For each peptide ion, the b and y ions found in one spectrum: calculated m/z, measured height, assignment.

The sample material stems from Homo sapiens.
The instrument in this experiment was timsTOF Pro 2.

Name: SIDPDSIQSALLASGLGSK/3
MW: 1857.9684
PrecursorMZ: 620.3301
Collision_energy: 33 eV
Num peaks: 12
291.166 54 y3
366.716 76 y8++
461.272 55 y5
619.341 53 y7
666.380 100 y14++
732.425 69 y8
772.420 64 y16++
829.933 72 y17++
845.509 90 y9
916.546 40 y10
1003.578 66 y11
1131.637 33 y12

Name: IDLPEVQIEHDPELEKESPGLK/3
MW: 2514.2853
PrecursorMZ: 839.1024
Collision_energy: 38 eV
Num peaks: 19
317.218 70 y3
342.202 100 b3
439.255 79 b4
501.303 55 y5
568.298 49 b5
613.835 62 y11++
630.346 41 y6
667.366 72 b6
671.348 87 y12++
804.399 85 y14++
860.941 75 y15++
924.971 87 y16++
974.505 46 y17++
1000.567 29 y9
1087.552 74 y19++
1144.094 60 y20++
1174.610 44 b10
1201.608 77 y21++
1226.663 58 y11

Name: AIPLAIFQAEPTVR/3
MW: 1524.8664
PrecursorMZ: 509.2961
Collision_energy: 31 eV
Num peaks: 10
282.181 54 b3
395.265 100 b4
466.302 44 b5
472.288 85 y4
601.330 11 y5
671.380 74 y12++
672.367 83 y6
800.426 74 y7
947.495 48 y8
1131.616 55 y10

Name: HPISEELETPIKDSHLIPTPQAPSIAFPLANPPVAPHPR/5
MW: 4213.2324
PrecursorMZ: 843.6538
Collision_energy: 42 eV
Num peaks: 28
272.172 78 y2
348.203 63 b3
435.235 82 b4
435.751 98 y8++
468.227 78 b8++
492.772 51 y9++
506.283 47 y4
528.291 38 y10++
564.278 47 b5
567.277 49 b10++
577.320 42 y5
633.359 60 y12++
693.320 77 b6
773.442 69 y7
788.896 46 b14++
842.470 42 y16++
857.426 59 b15++
870.494 100 y8
890.996 51 y17++
935.447 46 b8
970.510 46 b17++
984.537 5 y9
1019.036 57 b18++
1039.071 22 y20++
1055.574 57 y10
1217.634 39 b22++
1265.711 26 y12
1401.737 41 b26++

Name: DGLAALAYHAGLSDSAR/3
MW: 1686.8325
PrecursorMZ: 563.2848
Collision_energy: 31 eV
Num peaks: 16
286.140 70 b3
333.188 55 y3
353.180 72 y7++
357.177 52 b4
457.228 64 y9++
535.247 38 y5
574.278 52 y11++
630.820 58 y12++
648.331 64 y6
666.339 67 y13++
701.857 100 y14++
705.353 69 y7
776.390 58 y8
913.449 44 y9
1076.512 41 y10
1147.549 34 y11

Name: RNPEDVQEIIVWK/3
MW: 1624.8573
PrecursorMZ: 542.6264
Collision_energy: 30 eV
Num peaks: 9
271.151 100 b2
432.261 47 y3
541.267 45 b9++
612.274 50 b5
658.429 51 y5
711.342 43 b6
787.471 65 y6
839.401 33 b7
915.530 59 y7

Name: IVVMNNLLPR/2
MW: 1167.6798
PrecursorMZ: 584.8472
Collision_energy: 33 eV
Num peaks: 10
213.160 90 b2
272.172 62 y2
385.256 53 y3
443.269 48 b4
612.383 44 y5
726.426 32 y6
784.439 29 b7
857.466 100 y7
956.535 58 y8
1055.603 42 y9

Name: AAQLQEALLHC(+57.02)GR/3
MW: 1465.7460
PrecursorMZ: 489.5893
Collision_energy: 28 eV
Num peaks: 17
271.140 43 b3
384.224 27 b4
392.171 43 y3
413.721 49 y7++
478.243 10 y8++
529.230 43 y4
538.298 22 b10++
542.272 53 y9++
598.814 15 y10++
642.314 100 y5
662.843 37 y11++
698.362 28 y12++
712.362 19 b7
755.398 19 y6
826.435 37 y7
955.478 32 y8
1083.536 24 y9

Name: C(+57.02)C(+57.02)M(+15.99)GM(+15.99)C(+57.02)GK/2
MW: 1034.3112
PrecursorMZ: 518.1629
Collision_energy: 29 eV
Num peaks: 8
204.134 74 y2
321.069 76 b2
364.165 55 y3
468.104 24 b3
511.200 96 y4
568.222 83 y5
715.257 37 y6
832.191 100 b6